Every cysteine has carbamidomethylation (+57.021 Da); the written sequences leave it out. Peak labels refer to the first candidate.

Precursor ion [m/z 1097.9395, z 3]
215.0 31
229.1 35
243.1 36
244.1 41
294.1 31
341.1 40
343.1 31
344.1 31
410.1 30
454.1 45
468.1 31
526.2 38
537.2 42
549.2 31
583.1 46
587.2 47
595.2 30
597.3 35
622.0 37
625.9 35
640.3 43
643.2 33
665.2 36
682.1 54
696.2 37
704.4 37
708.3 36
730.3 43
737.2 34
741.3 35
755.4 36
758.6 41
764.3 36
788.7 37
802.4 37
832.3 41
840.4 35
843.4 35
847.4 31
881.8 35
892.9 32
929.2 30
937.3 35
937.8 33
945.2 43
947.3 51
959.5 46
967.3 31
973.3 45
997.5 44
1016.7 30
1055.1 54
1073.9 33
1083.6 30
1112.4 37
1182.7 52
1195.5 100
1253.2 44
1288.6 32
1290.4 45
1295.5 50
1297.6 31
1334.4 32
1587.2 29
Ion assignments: y2 = 244.1, y3 = 343.1, y7 = 755.4, y18++ = 947.3, y11 = 1083.6, y12 = 1182.7
Matches:
  KETIPIAQGSILM[Oxidation]VQNNQQVSAGIVLAEVPK 90%
Modifications: oxidation on M13
Calculated monoisotopic mass: 3290.7908 Da
Matched intensity: 10%
Bonds covered: 6 of 30
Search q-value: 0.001
Protein: DNA-directed RNA polymerase subunit beta' (rpoC2, Q110H3)
Residues: 400-430
Organism: Trichodesmium erythraeum
Measured neutral mass: 3290.797 Da
Residues the ladder does not order: K1-M13, V14-Q19, S21-I24, V25-E28, P30-K31

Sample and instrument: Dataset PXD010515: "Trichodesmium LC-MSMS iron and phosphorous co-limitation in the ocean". The biological source of the sample is Trichodesmium erythraeum IMS101. The peptides result from digestion with trypsin. Recorded on Orbitrap Fusion. Fragments were measured at unit resolution, so match them within 0.5 m/z.